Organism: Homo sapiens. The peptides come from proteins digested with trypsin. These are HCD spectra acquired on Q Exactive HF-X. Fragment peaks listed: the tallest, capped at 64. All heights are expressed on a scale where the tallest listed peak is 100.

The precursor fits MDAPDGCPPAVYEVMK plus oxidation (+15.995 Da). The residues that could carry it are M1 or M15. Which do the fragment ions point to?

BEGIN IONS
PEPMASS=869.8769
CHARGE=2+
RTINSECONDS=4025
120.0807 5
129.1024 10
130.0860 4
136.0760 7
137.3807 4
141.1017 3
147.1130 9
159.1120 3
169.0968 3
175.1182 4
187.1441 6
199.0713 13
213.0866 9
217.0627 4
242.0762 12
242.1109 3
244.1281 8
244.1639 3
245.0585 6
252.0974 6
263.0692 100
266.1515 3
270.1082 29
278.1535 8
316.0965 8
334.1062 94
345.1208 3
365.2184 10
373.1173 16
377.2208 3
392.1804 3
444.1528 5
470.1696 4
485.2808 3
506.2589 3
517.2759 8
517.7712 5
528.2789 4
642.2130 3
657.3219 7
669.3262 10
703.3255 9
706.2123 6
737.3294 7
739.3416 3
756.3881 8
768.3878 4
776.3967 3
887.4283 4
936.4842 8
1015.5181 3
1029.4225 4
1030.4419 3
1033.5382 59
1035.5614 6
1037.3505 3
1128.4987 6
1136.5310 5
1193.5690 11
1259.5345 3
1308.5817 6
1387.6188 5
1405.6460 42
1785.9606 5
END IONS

There is a fit between b(2) at 263.0692, b(3) at 334.1062 and y(9) at 1033.5382 and M1, and none between b(2) at 263.0692, b(3) at 334.1062 and y(9) at 1033.5382 and M15. The modification sits at M1, so the peptide is M(+15.99)DAPDGCPPAVYEVMK.

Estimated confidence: 99%
Marked peaks: 129.1024 [y(1)-H2O], 130.0860 [y(1)-NH3], 136.0760 [imm(Y)], 141.1017 [internal-AP-CO], 147.1130 [y(1)], 169.0968 [internal-AP], 199.0713 [b(2)-CH4SO], 213.0866 [internal-PD], 245.0585 [b(2)-H2O], 263.0692 [b(2)], 266.1515 [internal-PPA], 270.1082 [b(3)-CH4SO], 278.1535 [y(2)], 316.0965 [b(3)-H2O], 334.1062 [b(3)], 365.2184 [internal-PPAV], 373.1173 [internal-PDGC], 377.2208 [y(3)], 392.1804 [internal-VYE], 470.1696 [internal-PDGCP], 506.2589 [y(4)], 517.2759 [y(9)++], 528.2789 [internal-PPAVY], 642.2130 [b(7)-CH4SO], 657.3219 [internal-PPAVYE], 669.3262 [y(5)], 703.3255 [y(13)++], 706.2123 [b(7)], 768.3878 [y(6)], 936.4842 [y(8)], 1015.5181 [y(9)-H2O], 1033.5382 [y(9)], 1193.5690 [y(11)], 1308.5817 [y(12)], 1405.6460 [y(13)]